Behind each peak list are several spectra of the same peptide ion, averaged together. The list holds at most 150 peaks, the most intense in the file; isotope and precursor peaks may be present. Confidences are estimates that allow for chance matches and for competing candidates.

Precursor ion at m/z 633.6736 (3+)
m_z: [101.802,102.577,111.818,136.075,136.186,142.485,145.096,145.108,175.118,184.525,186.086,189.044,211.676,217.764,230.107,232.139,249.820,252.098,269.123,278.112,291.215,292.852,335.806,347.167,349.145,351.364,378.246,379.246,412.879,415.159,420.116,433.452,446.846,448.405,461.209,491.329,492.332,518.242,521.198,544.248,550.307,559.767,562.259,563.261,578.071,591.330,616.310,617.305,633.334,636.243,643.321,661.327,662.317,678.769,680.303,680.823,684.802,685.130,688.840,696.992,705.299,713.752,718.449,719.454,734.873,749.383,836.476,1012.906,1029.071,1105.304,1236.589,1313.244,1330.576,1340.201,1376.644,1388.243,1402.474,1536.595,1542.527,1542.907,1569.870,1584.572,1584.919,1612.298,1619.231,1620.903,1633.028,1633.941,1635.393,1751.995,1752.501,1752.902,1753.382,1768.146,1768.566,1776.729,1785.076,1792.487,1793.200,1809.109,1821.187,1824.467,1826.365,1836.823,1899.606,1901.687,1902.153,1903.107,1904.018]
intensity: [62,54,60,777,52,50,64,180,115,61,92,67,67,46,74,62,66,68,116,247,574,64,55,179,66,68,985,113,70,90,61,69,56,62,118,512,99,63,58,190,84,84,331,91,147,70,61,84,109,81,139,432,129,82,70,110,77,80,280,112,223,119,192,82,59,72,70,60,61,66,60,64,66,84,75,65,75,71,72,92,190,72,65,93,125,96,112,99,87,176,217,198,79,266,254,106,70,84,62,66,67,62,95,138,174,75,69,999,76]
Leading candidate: (+144.10)-SN(+0.98)NTVYNATAGGIISK(+144.10) (0.90); or (+144.10)-SNN(+0.98)TVYNATAGGIISK(+144.10) (0.05)
Modifications: an iTRAQ 4-plex tag on the N-terminus, deamidation on N2 and an iTRAQ 4-plex tag on K16; Monoisotopic mass: 1897.9989 Da; Share of listed intensity explained: 37%; Backbone bonds with an ion: 9 of 15; Organism: Arabidopsis thaliana; Order not shown by the fragments: Y6-A10, G11-I13
Peak identities for the leading candidate: 378.246 y2; 136.075 Y immonium; 291.215 y1; 491.329 y3; 661.327 b5; 562.259 b4; 718.449 y6; 544.248 b4-H2O; 145.108 intact tag; 347.167 b2; 643.321 b5-H2O; 461.209 b3; 379.246 y2+i; 633.334 a5; 492.332 y3+i; 186.086 internal AGG; 563.261 b4+i; 719.454 y6+i; 349.145 internal YNA; 232.139 b1

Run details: The sample material stems from Arabidopsis thaliana. Fragmentation used: HCD.